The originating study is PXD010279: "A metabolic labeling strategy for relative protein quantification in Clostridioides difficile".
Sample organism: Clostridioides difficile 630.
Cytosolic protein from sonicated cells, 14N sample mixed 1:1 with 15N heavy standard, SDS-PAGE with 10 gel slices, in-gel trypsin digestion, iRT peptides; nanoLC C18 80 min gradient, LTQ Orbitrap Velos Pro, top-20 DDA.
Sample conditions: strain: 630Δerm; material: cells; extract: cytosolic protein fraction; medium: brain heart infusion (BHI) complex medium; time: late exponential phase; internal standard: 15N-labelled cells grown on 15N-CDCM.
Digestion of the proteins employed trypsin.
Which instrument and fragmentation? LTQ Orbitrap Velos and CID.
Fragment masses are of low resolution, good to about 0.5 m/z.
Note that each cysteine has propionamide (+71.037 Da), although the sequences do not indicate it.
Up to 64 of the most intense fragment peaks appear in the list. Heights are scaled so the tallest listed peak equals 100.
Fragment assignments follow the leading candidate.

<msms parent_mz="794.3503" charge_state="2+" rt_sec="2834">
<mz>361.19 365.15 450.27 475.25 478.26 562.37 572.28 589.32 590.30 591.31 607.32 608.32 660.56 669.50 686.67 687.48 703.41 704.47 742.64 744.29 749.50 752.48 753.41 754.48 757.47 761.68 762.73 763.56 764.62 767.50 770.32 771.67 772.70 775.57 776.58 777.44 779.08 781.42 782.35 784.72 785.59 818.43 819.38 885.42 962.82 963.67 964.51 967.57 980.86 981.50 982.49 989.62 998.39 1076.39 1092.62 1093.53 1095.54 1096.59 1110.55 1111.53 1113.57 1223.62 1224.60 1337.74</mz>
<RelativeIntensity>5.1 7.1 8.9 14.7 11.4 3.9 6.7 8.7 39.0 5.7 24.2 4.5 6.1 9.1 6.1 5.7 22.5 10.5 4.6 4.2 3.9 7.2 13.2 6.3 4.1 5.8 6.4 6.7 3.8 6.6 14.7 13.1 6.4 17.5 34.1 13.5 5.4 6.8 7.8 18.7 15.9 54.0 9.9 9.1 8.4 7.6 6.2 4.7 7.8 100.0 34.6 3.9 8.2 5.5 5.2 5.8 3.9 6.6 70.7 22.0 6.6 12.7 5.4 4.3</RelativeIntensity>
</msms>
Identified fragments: [(361.19, "y3+"), (365.15, "b3+"), (450.27, "a4+"), (475.25, "y4+"), (478.26, "b4+"), (572.28, "y5-H2O+"), (589.32, "b5-H2O+"), (590.30, "y5+"), (591.31, "y5+ isotope"), (607.32, "b5+"), (608.32, "b5+ isotope"), (669.50, "y11++"), (703.41, "y6+"), (704.47, "y6+ isotope"), (752.48, "b6-H2O+"), (753.41, "b6-NH3+"), (754.48, "b6-NH3+ isotope"), (770.32, "b6+"), (818.43, "y7+"), (819.38, "y7+ isotope"), (885.42, "b7+"), (981.50, "y8+"), (982.49, "y8+ isotope"), (998.39, "b8+"), (1093.53, "y9-NH3+"), (1095.54, "b9-H2O+"), (1096.59, "b9-NH3+"), (1110.55, "y9+"), (1111.53, "y9+ isotope"), (1113.57, "b9+"), (1223.62, "y10+"), (1224.60, "y10+ isotope"), (1337.74, "y11+")]
Match: YSNLEYDLDNGER
Est. probability: 99%
Competing matches: none
PTMs: none; Calculated monoisotopic mass: 1586.6849 Da; Precursor error: +0.7 ppm; Cleavages seen: 9 of 12; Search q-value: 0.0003; Protein: L-seryl-tRNA(Sec) selenium transferase (selA, Q182I2); Precursor neutral mass: 1586.686 Da